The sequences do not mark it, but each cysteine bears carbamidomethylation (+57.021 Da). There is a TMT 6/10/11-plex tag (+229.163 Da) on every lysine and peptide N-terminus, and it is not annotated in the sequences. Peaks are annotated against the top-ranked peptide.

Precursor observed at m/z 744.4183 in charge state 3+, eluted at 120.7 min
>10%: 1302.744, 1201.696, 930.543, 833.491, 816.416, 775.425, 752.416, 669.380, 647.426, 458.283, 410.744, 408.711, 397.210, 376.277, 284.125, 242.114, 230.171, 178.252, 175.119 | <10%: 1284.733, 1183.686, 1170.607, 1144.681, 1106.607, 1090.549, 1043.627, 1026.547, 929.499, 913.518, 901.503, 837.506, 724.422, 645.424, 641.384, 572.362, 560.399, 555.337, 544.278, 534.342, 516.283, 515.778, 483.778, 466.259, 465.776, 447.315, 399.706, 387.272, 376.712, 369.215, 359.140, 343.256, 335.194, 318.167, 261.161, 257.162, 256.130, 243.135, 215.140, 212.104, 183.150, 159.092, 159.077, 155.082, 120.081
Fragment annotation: 175.119 is y1 +R | 387.272 is y3 +IV | 534.342 is y4 +F | 647.426 is y5 +L | 833.491 is y7 +GE | 930.543 is y8 +P | 465.776 is y8²⁺ | 1043.627 is y9 +L | 1144.681 is y10 +T | 1201.696 is y11 +G | 1302.744 is y12 +T | 343.256 is b1 +I | 458.283 is b2 +D | 555.337 is b3 +P | 669.380 is b4 +N | 816.416 is b5 +M[+15.9949] | 929.499 is b6 +I | 257.162 is y2-NH3 | 913.518 is y8-NH3 | 1183.686 is y11-H2O | 1284.733 is y12-H2O | 752.416 is b5-CH4SO | 1170.607 is b9-H2O | 641.384 is a4 | 901.503 is a6 | 155.082 is internal PG | 159.077 is internal TG | 212.104 is internal PN | 215.140 is internal IT | 243.135 is internal EL | 261.161 is internal LF | 284.125 is internal PGE | 359.140 is internal PNM[+15.9949] | 369.215 is internal GTLP | 397.210 is internal LPGE | 544.278 is internal PGELF | 120.081 is Imm-F | 230.171 is tag ion
Potential peptides:
1. IDPNM[+15.9949]ITGTLPGELFIVR	very strong, 99%
Elemental formula: C98[13C]4H168N23[15N]O29S | Matched intensity: 71% | Bonds covered: 15 of 17 | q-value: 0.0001

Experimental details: Biological source: Desulfitobacterium hafniense DCB-2. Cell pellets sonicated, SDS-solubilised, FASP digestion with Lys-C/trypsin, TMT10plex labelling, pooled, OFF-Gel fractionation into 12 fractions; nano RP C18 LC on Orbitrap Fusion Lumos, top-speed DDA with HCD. Recorded for this sample: strain: DCB-2; material: cells; extract: OFF-Gel peptide fraction; fraction: 01. The peptides result from digestion with trypsin. Instrument: Orbitrap Fusion Lumos (fragmentation by HCD).